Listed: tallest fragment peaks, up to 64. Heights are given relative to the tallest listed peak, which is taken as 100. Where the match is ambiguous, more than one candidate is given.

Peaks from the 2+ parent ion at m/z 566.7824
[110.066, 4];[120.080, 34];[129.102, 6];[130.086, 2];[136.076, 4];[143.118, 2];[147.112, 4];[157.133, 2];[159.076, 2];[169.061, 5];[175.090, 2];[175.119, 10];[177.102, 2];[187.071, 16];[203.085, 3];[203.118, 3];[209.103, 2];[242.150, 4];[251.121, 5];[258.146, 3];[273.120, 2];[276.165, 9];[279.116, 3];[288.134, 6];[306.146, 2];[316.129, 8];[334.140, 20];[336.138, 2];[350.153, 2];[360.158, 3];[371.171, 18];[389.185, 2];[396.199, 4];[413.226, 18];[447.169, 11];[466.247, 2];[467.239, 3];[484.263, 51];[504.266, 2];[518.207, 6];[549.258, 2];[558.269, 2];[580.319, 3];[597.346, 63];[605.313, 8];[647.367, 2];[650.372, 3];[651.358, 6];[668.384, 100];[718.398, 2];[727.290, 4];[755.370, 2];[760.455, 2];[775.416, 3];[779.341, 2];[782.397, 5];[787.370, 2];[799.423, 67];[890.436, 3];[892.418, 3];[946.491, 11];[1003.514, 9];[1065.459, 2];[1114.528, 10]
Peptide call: EGFMALAHTR (high)
Modified residues: none | Elemental formula: C49H77N15O14S | Calculated mass: 1131.5495 Da | Intensity explained: 81% | Backbone bonds with an ion: 9 of 9 | Source protein: Tektin (g.24846, A0A1B6GLH9) | Location: 316-325 | Order taken from the database: none
Marked peaks:
[110.066, 4] "?";[120.080, 34] "F immonium";[129.102, 6] "?";[130.086, 2] "?";[136.076, 4] "?";[143.118, 2] "?";[147.112, 4] "?";[157.133, 2] "?";[159.076, 2] "a2";[169.061, 5] "b2-H2O";[175.090, 2] "int MA-CO";[175.119, 10] "y1";[177.102, 2] "?";[187.071, 16] "b2";[203.085, 3] "int MA";[203.118, 3] "?";[209.103, 2] "int AH";[242.150, 4] "?";[251.121, 5] "int FM-CO";[258.146, 3] "?";[273.120, 2] "?";[276.165, 9] "y2";[279.116, 3] "int FM";[288.134, 6] "?";[306.146, 2] "a3";[316.129, 8] "b3-H2O";[334.140, 20] "b3";[336.138, 2] "int GFM";[350.153, 2] "int FMA";[360.158, 3] "?";[371.171, 18] "?";[389.185, 2] "?";[396.199, 4] "y3-NH3";[413.226, 18] "y3";[447.169, 11] "b4-H2O";[466.247, 2] "y4-H2O";[467.239, 3] "y4-NH3";[484.263, 51] "y4";[504.266, 2] "?";[518.207, 6] "b5-H2O";[549.258, 2] "?";[558.269, 2] "precursor-NH3++";[580.319, 3] "y5-NH3";[597.346, 63] "y5";[605.313, 8] "?";[647.367, 2] "?";[650.372, 3] "y6-H2O";[651.358, 6] "y6-NH3";[668.384, 100] "y6";[718.398, 2] "?";[727.290, 4] "?";[755.370, 2] "?";[760.455, 2] "?";[775.416, 3] "?";[779.341, 2] "?";[782.397, 5] "y7-NH3";[787.370, 2] "?";[799.423, 67] "y7";[890.436, 3] "?";[892.418, 3] "?";[946.491, 11] "y8";[1003.514, 9] "y9";[1065.459, 2] "?";[1114.528, 10] "?"

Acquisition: Conditions of this sample: organism: Cuerna striata; material: spermatostyles (pooled from several males); extract: SDS-PAGE gel slice, in-gel tryptic digest; fraction: gel slice 3. Enzyme used for proteolysis: trypsin. Analysis was carried out on Orbitrap Fusion Lumos.